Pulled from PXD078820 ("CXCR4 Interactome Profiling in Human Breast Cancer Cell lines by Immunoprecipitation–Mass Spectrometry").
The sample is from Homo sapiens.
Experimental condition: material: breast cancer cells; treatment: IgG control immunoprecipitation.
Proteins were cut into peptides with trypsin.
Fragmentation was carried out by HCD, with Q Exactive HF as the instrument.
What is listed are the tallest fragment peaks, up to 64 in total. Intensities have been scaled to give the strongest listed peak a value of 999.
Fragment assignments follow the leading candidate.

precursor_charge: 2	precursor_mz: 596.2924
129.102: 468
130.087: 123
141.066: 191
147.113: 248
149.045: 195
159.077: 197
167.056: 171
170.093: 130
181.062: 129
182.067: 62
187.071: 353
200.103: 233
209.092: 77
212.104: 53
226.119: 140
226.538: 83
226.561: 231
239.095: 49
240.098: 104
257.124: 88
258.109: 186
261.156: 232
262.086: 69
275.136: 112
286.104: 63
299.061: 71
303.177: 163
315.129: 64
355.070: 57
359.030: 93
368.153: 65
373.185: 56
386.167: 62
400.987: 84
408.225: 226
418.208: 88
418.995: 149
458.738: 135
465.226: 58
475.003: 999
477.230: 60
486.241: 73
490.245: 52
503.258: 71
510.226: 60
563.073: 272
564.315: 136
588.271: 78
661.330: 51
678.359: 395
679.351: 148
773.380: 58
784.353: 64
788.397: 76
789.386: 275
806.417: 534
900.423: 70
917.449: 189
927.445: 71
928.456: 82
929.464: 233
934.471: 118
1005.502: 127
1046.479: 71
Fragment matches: 147.113 is y1; 261.156 is y2; 408.225 is y3; 564.315 is y4; 678.359 is y5; 806.417 is y6; 934.471 is y7; 1005.502 is y8; 503.258 is y8++; 187.071 is b2; 258.109 is b3; 386.167 is b4; 784.353 is b7; 129.102 is y1-H2O; 130.087 is y1-NH3; 661.330 is y5-NH3; 789.386 is y6-NH3; 917.449 is y7-NH3; 240.098 is b3-H2O; 368.153 is b4-H2O; 159.077 is a2; 315.129 is internal-DAQ; 418.208 is internal-NK(fo)F
Top candidate: ADAQQNK(fo)FNK (90%)
Formula: C50H78N16O18
Precursor error: +1.9 ppm
Bonds covered: 8 of 9
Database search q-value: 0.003
Taxon: Staphylococcus aureus